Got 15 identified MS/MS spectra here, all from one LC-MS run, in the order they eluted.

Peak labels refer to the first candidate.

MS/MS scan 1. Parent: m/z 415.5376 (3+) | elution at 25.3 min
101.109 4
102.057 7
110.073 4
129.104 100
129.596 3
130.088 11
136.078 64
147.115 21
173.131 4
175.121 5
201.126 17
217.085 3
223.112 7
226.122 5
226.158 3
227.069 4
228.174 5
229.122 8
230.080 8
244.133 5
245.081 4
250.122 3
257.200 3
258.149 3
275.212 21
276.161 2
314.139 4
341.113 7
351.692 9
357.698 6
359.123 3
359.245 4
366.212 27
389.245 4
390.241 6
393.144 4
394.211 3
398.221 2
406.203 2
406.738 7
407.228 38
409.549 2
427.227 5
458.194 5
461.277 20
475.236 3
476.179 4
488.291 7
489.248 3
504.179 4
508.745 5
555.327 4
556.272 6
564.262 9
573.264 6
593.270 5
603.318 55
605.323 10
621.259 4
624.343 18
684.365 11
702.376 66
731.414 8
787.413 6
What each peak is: 101.109: Imm-K; 102.057: Imm-E; 129.104: y1-H2O+; 129.596: y2-NH3++; 130.088: y1-NH3+; 136.078: Imm-Y; 147.115: y1+; 201.126: a2+; 229.122: b2+; 257.200: y2-H2O+; 275.212: y2+; 341.113: internal EDN-H2O; 359.123: internal EDN; 390.241: y3+; 393.144: internal DNY; 394.211: y6++; 458.194: b4+; 461.277: y4+; 508.745: y8++; 564.262: y9-H2O++; 573.264: y9++; 621.259: b5+; 624.343: y5+; 787.413: y6+
Likeliest peptide: VEDNYYADKK
Confidence: near certain, 99%
Mods: none
Theoretical neutral mass: 1243.5721 Da
Precursor mass error: +15.2 ppm
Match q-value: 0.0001
Taxon: Carnobacterium maltaromaticum
Precursor neutral mass: 1243.591 Da
Order not fixed by the main ion series: D3-N4

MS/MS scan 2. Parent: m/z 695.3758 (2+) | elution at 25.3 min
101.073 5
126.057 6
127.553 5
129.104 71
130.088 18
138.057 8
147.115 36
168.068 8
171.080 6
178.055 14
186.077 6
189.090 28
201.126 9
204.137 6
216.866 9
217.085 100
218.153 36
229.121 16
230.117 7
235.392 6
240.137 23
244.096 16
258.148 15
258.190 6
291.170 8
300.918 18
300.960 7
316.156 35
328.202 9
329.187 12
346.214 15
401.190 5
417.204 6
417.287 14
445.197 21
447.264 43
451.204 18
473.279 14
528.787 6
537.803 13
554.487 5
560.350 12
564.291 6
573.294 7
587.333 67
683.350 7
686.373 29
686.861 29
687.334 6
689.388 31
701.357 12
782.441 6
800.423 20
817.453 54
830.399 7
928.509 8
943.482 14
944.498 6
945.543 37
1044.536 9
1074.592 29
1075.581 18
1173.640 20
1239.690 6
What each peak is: 101.073: Imm-Q; 129.104: y1-H2O+; 130.088: y1-NH3+; 147.115: y1+; 189.090: a2+; 201.126: y2-NH3+; 217.085: b2+; 218.153: y2+; 229.121: internal EV; 230.117: internal TQ; 240.137: internal EK-H2O; 258.148: internal EK; 316.156: b3+; 328.202: y3-H2O+; 329.187: y3-NH3+; 346.214: y3+; 417.204: a4+; 445.197: b4+; 447.264: y4+; 473.279: y8++; 528.787: y9-H2O++; 537.803: y9++; 560.350: y5+; 573.294: b5+; 587.333: y10++; 683.350: b6-H2O+; 686.373: prec-H2O++; 686.861: prec-NH3++; 689.388: y6+; 701.357: b6+; 800.423: y7-NH3+; 817.453: y7+; 830.399: b7+; 928.509: y8-NH3+; 943.482: b8+; 945.543: y8+; 1044.536: b9+; 1074.592: y9+
Likeliest peptide: SEVEKQEITQAK
Confidence: near certain, 99%
Mods: none
Theoretical neutral mass: 1388.7147 Da
Precursor mass error: +16.1 ppm
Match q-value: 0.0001
Taxon: Carnobacterium maltaromaticum
Precursor neutral mass: 1388.737 Da
Order not fixed by the main ion series: S1-E2

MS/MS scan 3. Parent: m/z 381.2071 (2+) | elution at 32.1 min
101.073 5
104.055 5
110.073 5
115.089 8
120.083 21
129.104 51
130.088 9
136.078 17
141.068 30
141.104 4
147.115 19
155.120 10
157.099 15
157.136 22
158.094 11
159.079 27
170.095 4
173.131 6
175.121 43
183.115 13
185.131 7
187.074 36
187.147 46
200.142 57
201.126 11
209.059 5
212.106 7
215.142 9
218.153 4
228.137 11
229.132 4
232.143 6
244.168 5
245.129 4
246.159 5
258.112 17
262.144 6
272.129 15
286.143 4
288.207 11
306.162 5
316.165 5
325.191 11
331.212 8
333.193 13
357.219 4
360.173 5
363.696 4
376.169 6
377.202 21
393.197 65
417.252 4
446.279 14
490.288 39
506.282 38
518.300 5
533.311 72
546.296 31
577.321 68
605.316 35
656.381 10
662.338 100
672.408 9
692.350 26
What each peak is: 104.055: Imm-M; 129.104: a2+; 157.099: b2+; 158.094: y1-NH3+; 175.121: y1+; 229.132: y2-NH3+; 246.159: y2+; 272.129: b3+; 286.143: internal GDI; 360.173: y3-NH3+; 377.202: y3+; 490.288: y4+; 605.316: y5+; 662.338: y6+
Likeliest peptide: VGDIMAR
Confidence: near certain, 99%
Mods: none
Theoretical neutral mass: 760.3902 Da
Precursor mass error: +12.4 ppm
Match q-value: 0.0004
Precursor neutral mass: 760.400 Da
Order not fixed by the main ion series: none
Apparently also in the isolation window: ADALSMR (2+), giving 187.074: b2+; 258.112: b3+; 306.162: y2+; 393.197: y3+; 506.282: y4+; 577.321: y5+; 692.350: y6+

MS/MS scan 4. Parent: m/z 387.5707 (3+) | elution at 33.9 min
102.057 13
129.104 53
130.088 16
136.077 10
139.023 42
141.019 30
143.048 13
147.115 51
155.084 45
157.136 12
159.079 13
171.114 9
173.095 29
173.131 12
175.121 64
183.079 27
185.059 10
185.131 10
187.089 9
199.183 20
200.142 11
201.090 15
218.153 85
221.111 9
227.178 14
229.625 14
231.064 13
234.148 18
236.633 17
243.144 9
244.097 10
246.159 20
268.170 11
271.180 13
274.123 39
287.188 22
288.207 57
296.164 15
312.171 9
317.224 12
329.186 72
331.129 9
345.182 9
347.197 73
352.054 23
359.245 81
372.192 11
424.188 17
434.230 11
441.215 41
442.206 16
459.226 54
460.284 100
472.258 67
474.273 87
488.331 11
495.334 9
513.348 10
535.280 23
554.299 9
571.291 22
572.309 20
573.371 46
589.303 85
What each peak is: 102.057: Imm-E; 129.104: y1-H2O+; 130.088: y1-NH3+; 147.115: y1+; 173.095: y3-H2O++; 200.142: b2+; 234.148: y2+; 345.182: y3-H2O+; 434.230: y4+; 495.334: b5-H2O+; 513.348: b5+; 535.280: y5+
Likeliest peptide: KAIVTLTAESK
Confidence: very likely, 90%
Mods: none
Theoretical neutral mass: 1159.6812 Da
Precursor mass error: +7.8 ppm
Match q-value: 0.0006
Precursor neutral mass: 1159.690 Da
Order not fixed by the main ion series: K1-A2, I3-T5, A8-E9

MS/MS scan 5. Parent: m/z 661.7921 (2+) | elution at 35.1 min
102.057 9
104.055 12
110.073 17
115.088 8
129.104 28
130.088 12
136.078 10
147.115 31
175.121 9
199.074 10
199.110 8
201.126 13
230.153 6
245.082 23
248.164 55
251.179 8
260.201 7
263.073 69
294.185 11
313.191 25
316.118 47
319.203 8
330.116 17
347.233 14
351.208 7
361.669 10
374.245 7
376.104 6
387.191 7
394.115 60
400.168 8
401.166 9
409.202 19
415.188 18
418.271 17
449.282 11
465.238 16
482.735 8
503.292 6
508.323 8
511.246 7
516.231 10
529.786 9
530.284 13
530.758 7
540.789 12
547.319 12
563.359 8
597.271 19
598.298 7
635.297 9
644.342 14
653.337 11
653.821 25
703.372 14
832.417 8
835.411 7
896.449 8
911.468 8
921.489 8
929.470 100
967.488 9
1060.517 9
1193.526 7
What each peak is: 102.057: Imm-E; 104.055: Imm-M; 129.104: y1-H2O+; 130.088: y1-NH3+; 147.115: y1+; 199.074: b2-CH4SO+; 260.201: y2+; 263.073: b2+; 330.116: b3-CH4SO+; 374.245: y3+; 376.104: b3-H2O+; 394.115: b3+; 465.238: y8++; 503.292: y4+; 530.758: y9++; 703.372: y6+; 832.417: y7+; 911.468: y8-H2O+; 929.470: y8+; 1060.517: y9+
Likeliest peptide: M[Oxidation]DMPEAEENLK
Confidence: near certain, 99%
Mods: oxidation on M1
Theoretical neutral mass: 1321.5530 Da
Precursor mass error: +12.6 ppm
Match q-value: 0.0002
Taxon: Carnobacterium maltaromaticum
Precursor neutral mass: 1321.570 Da
Order not fixed by the main ion series: M1-D2, A6-E7

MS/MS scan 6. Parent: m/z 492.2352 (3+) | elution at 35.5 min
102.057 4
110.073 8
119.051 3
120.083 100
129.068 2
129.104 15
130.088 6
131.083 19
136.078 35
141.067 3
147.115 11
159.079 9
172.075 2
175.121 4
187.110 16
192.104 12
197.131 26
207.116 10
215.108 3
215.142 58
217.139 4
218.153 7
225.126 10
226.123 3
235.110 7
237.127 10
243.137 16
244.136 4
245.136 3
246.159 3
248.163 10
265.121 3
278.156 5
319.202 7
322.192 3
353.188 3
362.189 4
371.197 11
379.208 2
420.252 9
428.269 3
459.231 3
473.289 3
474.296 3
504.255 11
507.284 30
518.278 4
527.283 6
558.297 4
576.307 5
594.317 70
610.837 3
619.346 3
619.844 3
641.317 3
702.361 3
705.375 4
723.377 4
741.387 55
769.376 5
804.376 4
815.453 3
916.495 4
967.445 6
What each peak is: 102.057: Imm-E; 110.073: Imm-H; 129.104: y1-H2O+; 130.088: y1-NH3+; 136.078: Imm-Y; 147.115: y1+; 237.127: a2+; 265.121: b2+; 278.156: y2+; 504.255: y4+; 641.317: y5+; 804.376: y6+; 967.445: y7+
Likeliest peptide: YTSGVYYHPEMK
Confidence: very likely, 90%
Mods: none
Theoretical neutral mass: 1473.6599 Da
Precursor mass error: +16.2 ppm
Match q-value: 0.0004
Taxon: Carnobacterium maltaromaticum
Precursor neutral mass: 1473.684 Da
Order not fixed by the main ion series: Y1-T2, S3-V5, P9-E10
Apparently also in the isolation window: ELFSSTTAK (2+), giving 218.153: y2+; 243.137: b2+; 319.202: y3+; 420.252: y4+; 507.284: y5+; 594.317: y6+; 741.387: y7+

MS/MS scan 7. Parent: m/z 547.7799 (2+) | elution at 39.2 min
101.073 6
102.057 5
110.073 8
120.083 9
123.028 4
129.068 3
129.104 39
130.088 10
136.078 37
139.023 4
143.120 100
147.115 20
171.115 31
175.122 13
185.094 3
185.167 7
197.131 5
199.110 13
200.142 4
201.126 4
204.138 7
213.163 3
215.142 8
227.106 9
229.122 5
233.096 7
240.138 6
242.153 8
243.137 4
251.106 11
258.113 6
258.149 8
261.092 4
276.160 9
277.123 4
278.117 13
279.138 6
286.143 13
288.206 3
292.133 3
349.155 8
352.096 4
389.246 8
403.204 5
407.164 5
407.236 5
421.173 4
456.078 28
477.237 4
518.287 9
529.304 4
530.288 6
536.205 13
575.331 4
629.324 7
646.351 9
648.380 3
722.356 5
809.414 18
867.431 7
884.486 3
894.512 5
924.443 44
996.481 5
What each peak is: 101.073: Imm-Q; 102.057: Imm-E; 129.104: y1-H2O+; 130.088: y1-NH3+; 136.078: Imm-Y; 143.120: a2+; 147.115: y1+; 171.115: b2+; 201.126: internal LD-CO; 215.142: internal EI-CO; 229.122: internal LD; 243.137: internal EI; 258.113: internal QE; 258.149: a3+; 276.160: y2+; 286.143: b3+; 292.133: internal YQ; 389.246: y3+; 407.164: internal DYQ; 518.287: y4+; 536.205: internal DYQE; 629.324: y5-NH3+; 646.351: y5+; 809.414: y6+; 924.443: y7+
Likeliest peptide: GLDYQEIEK
Confidence: near certain, 99%
Mods: none
Theoretical neutral mass: 1093.5292 Da
Precursor mass error: +14.7 ppm
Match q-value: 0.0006
Taxon: Carnobacterium maltaromaticum
Precursor neutral mass: 1093.545 Da
Order not fixed by the main ion series: G1-L2

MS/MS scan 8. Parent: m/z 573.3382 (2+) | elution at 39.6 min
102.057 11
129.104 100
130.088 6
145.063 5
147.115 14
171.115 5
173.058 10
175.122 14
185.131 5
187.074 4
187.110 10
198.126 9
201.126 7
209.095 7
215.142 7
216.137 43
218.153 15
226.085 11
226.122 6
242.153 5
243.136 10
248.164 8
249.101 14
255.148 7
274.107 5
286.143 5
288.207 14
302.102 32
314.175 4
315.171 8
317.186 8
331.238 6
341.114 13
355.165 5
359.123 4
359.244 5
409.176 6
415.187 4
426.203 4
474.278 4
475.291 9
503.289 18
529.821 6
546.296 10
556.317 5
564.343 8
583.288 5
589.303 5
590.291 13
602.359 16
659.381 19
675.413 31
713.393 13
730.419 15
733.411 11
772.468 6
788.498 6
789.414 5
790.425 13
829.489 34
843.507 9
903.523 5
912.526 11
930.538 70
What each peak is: 102.057: Imm-E; 175.122: y1+; 198.126: b2-H2O+; 216.137: b2+; 288.207: y2+; 317.186: b3+; 529.821: y9++; 546.296: y4+; 659.381: y5+; 772.468: y6+; 829.489: y7+; 912.526: y8-H2O+; 930.538: y8+
Likeliest peptide: SKTGLIEELR
Confidence: near certain, 99%
Mods: none
Theoretical neutral mass: 1144.6452 Da
Precursor mass error: +14.5 ppm
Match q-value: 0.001
Taxon: Carnobacterium maltaromaticum
Precursor neutral mass: 1144.662 Da
Order not fixed by the main ion series: none
Apparently also in the isolation window: ENDITVNITK (2+), giving 147.115: y1+; 248.164: y2+; 359.123: b3+; 475.291: y4+; 675.413: y6+; 788.498: y7+; 903.523: y8+

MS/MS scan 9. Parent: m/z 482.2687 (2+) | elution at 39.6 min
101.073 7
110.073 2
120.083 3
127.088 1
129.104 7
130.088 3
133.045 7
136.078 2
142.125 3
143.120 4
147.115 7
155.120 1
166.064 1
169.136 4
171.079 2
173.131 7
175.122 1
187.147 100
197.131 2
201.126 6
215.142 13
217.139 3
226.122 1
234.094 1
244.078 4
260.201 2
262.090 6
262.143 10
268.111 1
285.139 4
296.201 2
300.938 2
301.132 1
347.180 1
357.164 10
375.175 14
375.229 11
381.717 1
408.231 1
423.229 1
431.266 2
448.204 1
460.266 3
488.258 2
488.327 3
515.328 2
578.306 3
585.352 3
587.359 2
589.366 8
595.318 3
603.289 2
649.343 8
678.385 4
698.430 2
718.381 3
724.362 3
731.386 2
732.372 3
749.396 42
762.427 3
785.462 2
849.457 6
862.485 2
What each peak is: 129.104: y1-H2O+; 130.088: y1-NH3+; 133.045: Imm-C(cam); 147.115: y1+; 187.147: a2+; 197.131: b2-H2O+; 215.142: b2+; 234.094: internal C[Carbamidomethyl]T-CO; 244.078: internal C[Carbamidomethyl]T-H2O; 262.090: internal C[Carbamidomethyl]T; 262.143: y2+; 347.180: a3+; 357.164: b3-H2O+; 375.175: b3+; 375.229: y3+; 423.229: y7-NH3++; 488.258: internal IC[Carbamidomethyl]TI; 589.366: y5+; 731.386: y6-H2O+; 732.372: y6-NH3+; 749.396: y6+; 862.485: y7+
Likeliest peptide: TIC[Carbamidomethyl]TIIDK
Confidence: near certain, 99%
Mods: carbamidomethylation on C3
Theoretical neutral mass: 962.5107 Da
Precursor mass error: +12.6 ppm
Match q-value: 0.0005
Taxon: Carnobacterium maltaromaticum
Precursor neutral mass: 962.523 Da
Order not fixed by the main ion series: T4-I5
Apparently also in the isolation window: LSIAM[Oxidation]GNKI (2+), giving 201.126: b2+; 260.201: y2+; 431.266: y4+; 578.306: y5+; 649.343: y6+; 762.427: y7+; 849.457: y8+

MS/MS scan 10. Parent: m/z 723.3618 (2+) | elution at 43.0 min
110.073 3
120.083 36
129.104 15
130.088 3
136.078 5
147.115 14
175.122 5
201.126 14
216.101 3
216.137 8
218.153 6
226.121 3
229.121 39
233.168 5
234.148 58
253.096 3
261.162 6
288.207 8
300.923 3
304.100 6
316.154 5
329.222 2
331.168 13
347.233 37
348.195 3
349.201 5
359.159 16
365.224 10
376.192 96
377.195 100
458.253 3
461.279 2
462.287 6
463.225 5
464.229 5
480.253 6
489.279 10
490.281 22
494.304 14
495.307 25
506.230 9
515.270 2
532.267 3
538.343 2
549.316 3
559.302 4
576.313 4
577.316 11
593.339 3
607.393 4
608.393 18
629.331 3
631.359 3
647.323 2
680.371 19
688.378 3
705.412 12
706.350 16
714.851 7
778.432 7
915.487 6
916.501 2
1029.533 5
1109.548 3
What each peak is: 110.073: Imm-H; 120.083: Imm-F; 175.122: y1+; 288.207: y2+; 304.100: b3+; 458.253: y7++; 515.270: y8++; 629.331: y10++; 631.359: y5+; 714.851: prec-NH3++; 778.432: y6+; 915.487: y7+; 1029.533: y8+
Likeliest peptide: GMDINHFQQSLR
Confidence: very likely, 90%
Mods: none
Theoretical neutral mass: 1444.6881 Da
Precursor mass error: +14.5 ppm
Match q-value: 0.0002
Taxon: Carnobacterium maltaromaticum
Precursor neutral mass: 1444.709 Da
Order not fixed by the main ion series: G1-M2, Q8-S10

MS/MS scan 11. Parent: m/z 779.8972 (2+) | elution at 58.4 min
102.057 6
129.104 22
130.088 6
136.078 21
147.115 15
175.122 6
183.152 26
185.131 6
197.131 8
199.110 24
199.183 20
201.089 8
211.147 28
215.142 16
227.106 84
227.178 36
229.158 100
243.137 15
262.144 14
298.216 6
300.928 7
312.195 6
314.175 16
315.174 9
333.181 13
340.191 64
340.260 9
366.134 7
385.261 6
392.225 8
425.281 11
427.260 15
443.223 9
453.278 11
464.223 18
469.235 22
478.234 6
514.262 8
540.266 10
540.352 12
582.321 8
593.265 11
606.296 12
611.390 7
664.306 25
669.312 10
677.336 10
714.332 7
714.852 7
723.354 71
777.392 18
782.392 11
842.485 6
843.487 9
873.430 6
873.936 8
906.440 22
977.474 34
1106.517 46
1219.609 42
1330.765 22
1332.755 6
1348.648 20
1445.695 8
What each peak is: 102.057: Imm-E; 129.104: y1-H2O+; 130.088: y1-NH3+; 147.115: y1+; 183.152: a2+; 185.131: internal IA; 199.110: internal PE-CO; 201.089: internal EA; 211.147: b2+; 215.142: internal EI-CO; 227.106: internal PE; 243.137: internal EI; 262.144: y2+; 312.195: a3+; 314.175: internal IEA; 315.174: y3-H2O+; 333.181: y3+; 340.191: b3+; 425.281: a4+; 453.278: b4+; 464.223: y4+; 469.235: internal PEIE; 582.321: b5+; 593.265: y5+; 664.306: y6+; 723.354: y13++; 777.392: y7+; 906.440: y8+; 977.474: y9+; 1106.517: y10+; 1219.609: y11+; 1348.648: y12+; 1445.695: y13+
Likeliest peptide: IPEIEAEIAEMADK
Confidence: near certain, 99%
Mods: none
Theoretical neutral mass: 1557.7596 Da
Precursor mass error: +13.0 ppm
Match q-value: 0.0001
Taxon: Carnobacterium maltaromaticum
Precursor neutral mass: 1557.780 Da
Order not fixed by the main ion series: none

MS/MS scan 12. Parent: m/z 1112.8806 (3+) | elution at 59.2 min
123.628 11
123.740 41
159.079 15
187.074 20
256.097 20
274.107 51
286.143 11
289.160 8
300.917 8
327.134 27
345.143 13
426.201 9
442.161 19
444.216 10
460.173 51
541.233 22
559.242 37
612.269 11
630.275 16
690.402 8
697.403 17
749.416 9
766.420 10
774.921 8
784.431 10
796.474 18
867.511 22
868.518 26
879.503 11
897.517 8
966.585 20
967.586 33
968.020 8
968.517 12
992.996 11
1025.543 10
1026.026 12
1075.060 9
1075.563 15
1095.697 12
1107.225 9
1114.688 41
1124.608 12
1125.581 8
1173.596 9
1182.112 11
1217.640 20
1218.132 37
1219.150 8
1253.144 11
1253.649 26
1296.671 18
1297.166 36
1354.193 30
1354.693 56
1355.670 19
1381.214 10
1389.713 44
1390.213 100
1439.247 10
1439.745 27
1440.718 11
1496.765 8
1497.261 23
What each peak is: 159.079: a2+; 187.074: b2+; 256.097: b3-H2O+; 274.107: b3+; 286.143: internal ADV; 327.134: b4-H2O+; 345.143: b4+; 442.161: b5-H2O+; 444.216: internal KGEE; 460.173: b5+; 541.233: b6-H2O+; 559.242: b6+; 612.269: b7-H2O+; 630.275: b7+; 749.416: y7+; 774.921: y14++; 968.020: y18++; 968.517: y18++ 13C; 1075.060: y20++; 1075.563: y20++ 13C; 1124.608: y21++; 1173.596: y22-NH3++; 1182.112: y22++; 1217.640: y11-NH3+; 1253.144: y24++; 1253.649: y24++ 13C; 1296.671: y25++; 1297.166: y25++ 13C; 1354.193: y26++; 1354.693: y26++ 13C; 1389.713: y27++; 1390.213: y27++ 13C; 1439.247: y28++; 1439.745: y28++ 13C; 1496.765: y29++; 1497.261: y29++ 13C
Likeliest peptide: DASADVADSAADVVDVATDKGEEIKDTVTETAK
Confidence: very likely, 90%
Mods: none
Theoretical neutral mass: 3335.5740 Da
Precursor mass error: +13.8 ppm
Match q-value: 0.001
Taxon: Carnobacterium maltaromaticum
Precursor neutral mass: 3335.620 Da
Order not fixed by the main ion series: D1-A2, V14-D15, V16-D19, K20-D26, T27-K33

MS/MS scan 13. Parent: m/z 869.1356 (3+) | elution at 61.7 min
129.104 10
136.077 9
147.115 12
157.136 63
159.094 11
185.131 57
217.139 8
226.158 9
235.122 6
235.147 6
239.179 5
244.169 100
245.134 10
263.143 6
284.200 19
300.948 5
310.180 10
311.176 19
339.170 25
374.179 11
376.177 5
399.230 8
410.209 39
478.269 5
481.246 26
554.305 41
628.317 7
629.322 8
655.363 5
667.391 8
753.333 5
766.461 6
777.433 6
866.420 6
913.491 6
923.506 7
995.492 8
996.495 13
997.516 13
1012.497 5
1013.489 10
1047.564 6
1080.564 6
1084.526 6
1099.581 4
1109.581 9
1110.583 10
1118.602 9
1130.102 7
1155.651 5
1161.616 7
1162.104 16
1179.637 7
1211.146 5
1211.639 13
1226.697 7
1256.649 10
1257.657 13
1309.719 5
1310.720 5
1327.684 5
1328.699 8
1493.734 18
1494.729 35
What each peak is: 129.104: y1-H2O+; 136.077: Imm-Y; 147.115: y1+; 157.136: a2+; 159.094: Imm-W; 185.131: b2+; 284.200: b3+; 310.180: y2+; 399.230: internal VTTP; 554.305: y4+; 655.363: y10++; 667.391: y5+; 766.461: y6+; 913.491: y7+; 1099.581: y8+; 1211.146: y20++; 1211.639: y20++ 13C; 1309.719: y10+; 1310.720: y10+ 13C
Likeliest peptide: AIVYENAPHVTTPLWM[Oxidation]VLPFYK
Confidence: near certain, 99%
Mods: oxidation on M16
Theoretical neutral mass: 2604.3451 Da
Precursor mass error: +15.3 ppm
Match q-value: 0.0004
Precursor neutral mass: 2604.385 Da
Order not fixed by the main ion series: A1-I2, Y4-T12, P13-L14, P19-F20

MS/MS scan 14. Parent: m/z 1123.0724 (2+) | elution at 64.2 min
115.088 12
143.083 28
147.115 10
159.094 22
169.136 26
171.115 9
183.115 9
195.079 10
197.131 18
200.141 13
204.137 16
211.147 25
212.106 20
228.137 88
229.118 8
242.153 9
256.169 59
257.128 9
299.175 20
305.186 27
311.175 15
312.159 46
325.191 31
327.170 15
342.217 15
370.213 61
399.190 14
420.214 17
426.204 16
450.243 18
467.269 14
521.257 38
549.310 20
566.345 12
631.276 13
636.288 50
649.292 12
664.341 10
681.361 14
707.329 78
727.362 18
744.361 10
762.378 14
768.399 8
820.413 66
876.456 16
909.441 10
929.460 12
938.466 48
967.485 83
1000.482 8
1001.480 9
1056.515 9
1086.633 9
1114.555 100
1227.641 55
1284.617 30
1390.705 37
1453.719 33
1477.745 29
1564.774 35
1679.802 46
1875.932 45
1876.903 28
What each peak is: 115.088: a2+; 143.083: b2+; 147.115: y1+; 169.136: internal PV-CO; 197.131: internal PV; 200.141: internal LN-CO; 204.137: y2+; 212.106: internal NP; 228.137: internal LN; 256.169: b3+; 299.175: internal ALN; 305.186: y3+; 311.175: internal NPV; 312.159: internal PVD; 325.191: internal LNP; 342.217: a4+; 370.213: b4+; 399.190: internal PVDS; 420.214: y4+; 426.204: internal NPVD; 450.243: b5-NH3+; 467.269: b5+; 549.310: b6-NH3+; 636.288: y6+; 649.292: internal PVDSSY; 664.341: b7-NH3+; 681.361: b7+; 707.329: y7+; 768.399: b8+; 820.413: y8+; 929.460: y17-H2O++; 938.466: y17++; 967.485: y9+; 1000.482: b10-H2O+; 1001.480: b10-H2O+ 13C; 1114.555: y10+; 1227.641: y11+; 1390.705: y12+; 1477.745: y13+; 1564.774: y14+; 1679.802: y15+; 1875.932: y17+
Likeliest peptide: AALNPVDSSYLFFLADTDTGK
Confidence: near certain, 99%
Mods: none
Theoretical neutral mass: 2244.0950 Da
Precursor mass error: +15.7 ppm
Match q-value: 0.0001
Taxon: Carnobacterium maltaromaticum
Precursor neutral mass: 2244.130 Da
Order not fixed by the main ion series: D16-T17

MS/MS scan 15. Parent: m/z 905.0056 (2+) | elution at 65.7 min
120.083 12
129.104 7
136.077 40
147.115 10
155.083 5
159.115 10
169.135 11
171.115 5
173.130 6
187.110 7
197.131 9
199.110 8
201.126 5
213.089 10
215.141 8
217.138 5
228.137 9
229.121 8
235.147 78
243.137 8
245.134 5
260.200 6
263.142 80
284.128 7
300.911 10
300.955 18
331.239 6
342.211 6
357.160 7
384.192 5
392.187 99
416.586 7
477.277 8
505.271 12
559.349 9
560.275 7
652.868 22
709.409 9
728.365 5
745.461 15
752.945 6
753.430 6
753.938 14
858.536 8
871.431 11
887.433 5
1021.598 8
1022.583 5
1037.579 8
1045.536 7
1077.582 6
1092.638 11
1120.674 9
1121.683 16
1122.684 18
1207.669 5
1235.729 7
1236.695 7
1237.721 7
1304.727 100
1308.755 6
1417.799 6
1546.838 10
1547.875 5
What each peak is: 129.104: y1-H2O+; 136.077: Imm-Y; 147.115: y1+; 159.115: internal SV-CO; 173.130: internal LS-CO; 187.110: internal SV; 201.126: internal LS; 213.089: internal PD; 215.141: internal EL-CO; 229.121: internal VE; 235.147: a2+; 243.137: internal EL; 245.134: b2-H2O+; 260.200: y2+; 263.142: b2+; 284.128: internal PDA; 331.239: y3+; 392.187: b3+; 477.277: a4+; 505.271: b4+; 559.349: y5+; 560.275: internal PDAYL; 652.868: y12++; 709.409: y13++; 745.461: y7+; 858.536: y8+; 1021.598: y9+; 1092.638: y10+; 1207.669: y11+; 1304.727: y12+; 1417.799: y13+; 1546.838: y14+
Likeliest peptide: YVELPDAYLSVVEALK
Confidence: very likely, 90%
Mods: none
Theoretical neutral mass: 1807.9608 Da
Precursor mass error: +19.8 ppm
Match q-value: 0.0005
Precursor neutral mass: 1807.997 Da
Order not fixed by the main ion series: Y1-V2, S10-V11, V12-E13

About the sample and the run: Cleaved with trypsin. Acquired on Q Exactive HF-X with HCD.